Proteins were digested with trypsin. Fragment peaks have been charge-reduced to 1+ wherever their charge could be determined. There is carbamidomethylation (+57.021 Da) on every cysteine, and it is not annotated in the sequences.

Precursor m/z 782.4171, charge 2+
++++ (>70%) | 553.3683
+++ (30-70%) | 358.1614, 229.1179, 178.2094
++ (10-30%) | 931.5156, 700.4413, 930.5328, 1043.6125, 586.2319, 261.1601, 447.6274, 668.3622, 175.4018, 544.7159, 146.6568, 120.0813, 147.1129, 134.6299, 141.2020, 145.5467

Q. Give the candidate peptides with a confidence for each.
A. LDEYLTEFPPVIK (prob. 99%)

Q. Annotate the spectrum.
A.
| m/z | ion |
|---|---|
| 120.0813 | F immonium |
| 147.1129 | y1 |
| 229.1179 | b2 |
| 358.1614 | b3 |
| 553.3683 | y5 |
| 668.3622 | y11^2+ |
| 700.4413 | y6 |
| 930.5328 | y8 |
| 1043.6125 | y9 |

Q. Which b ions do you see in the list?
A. b2 and b3.

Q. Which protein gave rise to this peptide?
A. Deoxyribodipyrimidine photo-lyase (LOC113502134, A0A7E5WF40, Trichoplusia ni), residues 235 to 247; it is shared, with other genes numbering 1.

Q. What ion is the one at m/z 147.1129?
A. Peak m/z 147.1129 -> y1: the last residue (K), charge 1+.

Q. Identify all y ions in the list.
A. y1, y5, y6, y8, y9 and y11.